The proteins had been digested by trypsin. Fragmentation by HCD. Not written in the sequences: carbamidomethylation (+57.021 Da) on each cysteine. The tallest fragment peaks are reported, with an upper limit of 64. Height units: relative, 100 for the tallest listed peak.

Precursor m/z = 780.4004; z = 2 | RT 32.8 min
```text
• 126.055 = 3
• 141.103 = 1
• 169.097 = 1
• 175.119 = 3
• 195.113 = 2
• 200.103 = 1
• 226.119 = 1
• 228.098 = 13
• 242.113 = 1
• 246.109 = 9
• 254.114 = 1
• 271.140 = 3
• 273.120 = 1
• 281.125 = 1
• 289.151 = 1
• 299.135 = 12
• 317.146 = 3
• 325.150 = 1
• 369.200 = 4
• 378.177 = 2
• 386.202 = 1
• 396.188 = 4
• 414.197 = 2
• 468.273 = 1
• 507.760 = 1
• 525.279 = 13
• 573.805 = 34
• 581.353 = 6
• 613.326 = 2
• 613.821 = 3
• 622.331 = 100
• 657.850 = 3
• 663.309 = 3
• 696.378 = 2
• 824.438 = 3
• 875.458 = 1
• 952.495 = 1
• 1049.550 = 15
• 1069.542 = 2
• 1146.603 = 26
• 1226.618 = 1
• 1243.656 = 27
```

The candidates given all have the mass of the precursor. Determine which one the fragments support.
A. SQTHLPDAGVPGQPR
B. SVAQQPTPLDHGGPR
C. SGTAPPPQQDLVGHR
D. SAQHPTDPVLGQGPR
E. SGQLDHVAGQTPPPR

The peptide is SGTAPPPQQDLVGHR (C). For the b and y ions, the match counts are 4 for A, 2 for B, 17 for C, 1 for D and 3 for E.

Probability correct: 99%
Ions assigned:
y1 175.119
y3 369.200
y4 468.273
y5 581.353
y6 696.378
y7 824.438
y8 952.495
y9 1049.550
y9 2+ 525.279
y10 1146.603
y10 2+ 573.805
y11 1243.656
y11 2+ 622.331
y12 2+ 657.850
b3 246.109
b4 317.146
b5 414.197
y11-NH3 1226.618
y11-H2O 2+ 613.326
y11-NH3 2+ 613.821
b3-H2O 228.098
b4-H2O 299.135
b5-H2O 396.188
a4 289.151
a5 386.202
int AP-CO 141.103
int AP 169.097
int PP 195.113
int PQ 226.119
int PPPQQD 663.309